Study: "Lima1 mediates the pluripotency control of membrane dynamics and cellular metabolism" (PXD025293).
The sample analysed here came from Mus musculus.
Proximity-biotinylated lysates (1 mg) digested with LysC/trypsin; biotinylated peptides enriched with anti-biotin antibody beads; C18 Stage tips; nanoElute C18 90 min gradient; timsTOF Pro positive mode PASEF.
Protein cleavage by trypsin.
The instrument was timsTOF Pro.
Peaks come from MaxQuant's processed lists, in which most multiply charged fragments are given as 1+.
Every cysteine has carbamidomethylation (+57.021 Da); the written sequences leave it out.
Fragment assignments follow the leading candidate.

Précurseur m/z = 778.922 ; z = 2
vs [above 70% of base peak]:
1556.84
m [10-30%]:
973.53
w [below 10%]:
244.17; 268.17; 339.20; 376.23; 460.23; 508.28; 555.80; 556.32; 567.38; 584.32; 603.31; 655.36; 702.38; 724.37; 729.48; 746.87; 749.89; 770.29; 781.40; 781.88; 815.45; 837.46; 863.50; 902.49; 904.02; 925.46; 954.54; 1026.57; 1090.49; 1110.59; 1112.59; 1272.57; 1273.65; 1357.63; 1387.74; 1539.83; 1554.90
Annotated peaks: 244.17 -> y2+, 603.31 -> y6+, 702.38 -> y7+, 815.45 -> y8+, 902.49 -> y9+, 973.53 -> y10+, 1110.59 -> y11+, 555.80 -> y11++, 1273.65 -> y12+, 584.32 -> b5+, 655.36 -> b6+, 954.54 -> b9+, 724.37 -> b7-H2O+, 837.46 -> b8-H2O+, 556.32 -> a5+, 1556.84 -> precursor+
Peptide: GLIYHASLVGQSSPK - very strong, 99%
Calculated monoisotopic mass: 1555.8358 Da | Matched intensity: 82% | Cleavages seen: 8 of 14 | From protein: Nucleolar protein 58 (Nop58, Q6DFW4) | Observed mass: 1555.829 Da | Specificity: one end was not made by the enzyme | Residues whose order the peaks leave open: G1-I3, G10-S13, P14-K15